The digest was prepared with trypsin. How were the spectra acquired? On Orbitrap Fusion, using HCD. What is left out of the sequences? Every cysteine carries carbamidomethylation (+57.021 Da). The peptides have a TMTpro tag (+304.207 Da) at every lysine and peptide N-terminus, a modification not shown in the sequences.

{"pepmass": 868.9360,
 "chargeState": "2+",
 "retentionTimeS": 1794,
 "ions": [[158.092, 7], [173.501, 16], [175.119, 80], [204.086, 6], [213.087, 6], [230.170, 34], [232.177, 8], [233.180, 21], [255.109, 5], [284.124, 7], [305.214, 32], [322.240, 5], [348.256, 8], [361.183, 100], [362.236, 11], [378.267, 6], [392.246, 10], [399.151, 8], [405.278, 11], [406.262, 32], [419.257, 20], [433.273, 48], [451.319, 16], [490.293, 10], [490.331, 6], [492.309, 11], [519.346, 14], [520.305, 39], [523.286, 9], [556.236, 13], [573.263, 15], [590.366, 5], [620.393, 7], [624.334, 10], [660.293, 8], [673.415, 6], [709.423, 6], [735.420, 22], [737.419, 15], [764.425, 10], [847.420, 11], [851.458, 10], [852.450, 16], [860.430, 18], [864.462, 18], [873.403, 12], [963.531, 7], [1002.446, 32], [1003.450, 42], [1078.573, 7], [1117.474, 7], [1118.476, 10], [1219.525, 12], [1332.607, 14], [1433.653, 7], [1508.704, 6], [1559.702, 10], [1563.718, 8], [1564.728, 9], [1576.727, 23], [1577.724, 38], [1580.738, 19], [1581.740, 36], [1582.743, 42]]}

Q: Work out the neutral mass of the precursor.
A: It is 1735.857 Da, since (m/z − 1.00728) × 2 gives that value.

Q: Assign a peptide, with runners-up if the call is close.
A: TLTDEVNSPDADR
Conf.: 0.99

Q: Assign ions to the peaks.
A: 175.12 [y1]; 361.18 [y3]; 573.26 [y5]; 660.29 [y6]; 873.40 [y8]; 1002.45 [y9]; 1117.47 [y10]; 406.26 [b1]; 519.35 [b2]; 620.39 [b3]; 735.42 [b4]; 864.46 [b5]; 963.53 [b6]; 158.09 [y1-NH3]; 556.24 [y5-NH3]; 378.27 [a1]; 284.12 [PDA internal]; 399.15 [PDAD internal]; 305.21 [tag ion]

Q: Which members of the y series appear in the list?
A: y1, y3, y5, y6, y8, y9 and y10.

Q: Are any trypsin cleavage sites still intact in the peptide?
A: None present.

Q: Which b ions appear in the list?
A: b1, b2, b3, b4, b5 and b6.

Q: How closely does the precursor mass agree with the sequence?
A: +1.5 ppm, based on a calculated m/z of 868.9347.